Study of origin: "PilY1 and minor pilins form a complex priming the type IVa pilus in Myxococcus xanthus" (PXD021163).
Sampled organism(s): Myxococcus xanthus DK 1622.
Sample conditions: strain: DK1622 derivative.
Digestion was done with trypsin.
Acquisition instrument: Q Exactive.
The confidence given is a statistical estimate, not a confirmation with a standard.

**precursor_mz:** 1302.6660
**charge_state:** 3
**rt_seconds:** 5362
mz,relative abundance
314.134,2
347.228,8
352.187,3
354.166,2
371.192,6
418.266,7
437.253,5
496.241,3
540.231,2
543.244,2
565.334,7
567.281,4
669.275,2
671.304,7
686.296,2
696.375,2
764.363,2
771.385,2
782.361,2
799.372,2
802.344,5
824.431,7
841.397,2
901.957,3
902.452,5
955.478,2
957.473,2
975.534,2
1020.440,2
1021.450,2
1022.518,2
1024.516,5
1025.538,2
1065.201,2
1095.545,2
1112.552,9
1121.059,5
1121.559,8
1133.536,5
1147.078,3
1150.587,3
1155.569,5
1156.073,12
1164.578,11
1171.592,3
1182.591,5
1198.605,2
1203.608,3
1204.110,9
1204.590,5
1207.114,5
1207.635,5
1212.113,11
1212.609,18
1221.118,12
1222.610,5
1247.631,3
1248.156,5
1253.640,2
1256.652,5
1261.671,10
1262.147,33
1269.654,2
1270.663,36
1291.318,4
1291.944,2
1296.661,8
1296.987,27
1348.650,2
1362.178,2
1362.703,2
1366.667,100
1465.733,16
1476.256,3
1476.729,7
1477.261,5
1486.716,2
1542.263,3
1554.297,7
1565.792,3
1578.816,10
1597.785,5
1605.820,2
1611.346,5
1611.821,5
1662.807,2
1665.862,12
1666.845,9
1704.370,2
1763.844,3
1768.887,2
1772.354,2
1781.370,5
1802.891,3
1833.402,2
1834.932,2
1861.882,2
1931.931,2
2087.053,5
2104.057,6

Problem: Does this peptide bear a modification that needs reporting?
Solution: No modification to report.

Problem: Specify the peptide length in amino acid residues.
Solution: 36 residues in total.

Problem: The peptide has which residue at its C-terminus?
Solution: K (lysine).

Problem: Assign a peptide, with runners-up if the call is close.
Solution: QLEEGELGVVERPEPAQIEHSLVPSSAAEQMFALSK
Confidence: strong, 90%

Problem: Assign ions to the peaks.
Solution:
m/z 1366.667: y13
m/z 1270.663: b23^2
m/z 1262.147: b23-17^2
m/z 1296.987: precursor-17^3
m/z 1212.609: b22-17^2
m/z 1465.733: y14
m/z 1156.073: b21-17^2
m/z 1665.862: y16
m/z 1221.118: b22^2
m/z 1164.578: b21^2
m/z 1212.113: b22-18^2
m/z 1261.671: b23-18^2
m/z 1578.816: y15
m/z 1112.552: b20-17^2
m/z 1666.845: y31-17^2
m/z 1121.559: b20^2 M+1
m/z 1296.661: precursor-18^3
m/z 347.228: y3
m/z 565.334: y5
m/z 418.266: y4
m/z 1554.297: y29^2
m/z 824.431: y7
m/z 371.192: b3
m/z 2104.057: b19
m/z 902.452: y17^2 M+1
m/z 1155.569: b21-18^2
m/z 1477.261: b28^2
m/z 1121.059: b20^2
m/z 1024.516: y9
m/z 1182.591: y11
m/z 437.253: internal HSLV
m/z 2087.053: b19-17
m/z 1802.891: y17
m/z 1565.792: b14
m/z 1476.256: y27^2
m/z 901.957: y17^2
m/z 543.244: internal PSSAAE
m/z 1348.650: y13-18
m/z 771.385: a7
m/z 686.296: b6
m/z 957.473: y18-18^2
m/z 1605.820: b30^2
m/z 669.275: b6-17
m/z 1662.807: b15
m/z 782.361: b7-17
m/z 1362.178: y25^2
m/z 799.372: b7
m/z 1931.931: y18
m/z 1362.703: b25^2
m/z 955.478: b9
m/z 1095.545: y10
m/z 696.375: y6
m/z 354.166: b3-17
m/z 540.231: b5-17

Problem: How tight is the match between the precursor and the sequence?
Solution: Theoretical m/z 1302.6578; mass error +6.3 ppm.

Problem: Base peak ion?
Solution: mz=1366.667; ion=y13; description=the last 13 residues (PSSAAEQMFALSK), charge 1+

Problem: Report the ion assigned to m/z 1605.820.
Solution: The ion at m/z 1605.820 is b30^2, corresponding to the first 30 residues (QLEEGELGVVERPEPAQIEHSLVPSSAAEQ), charge 2+.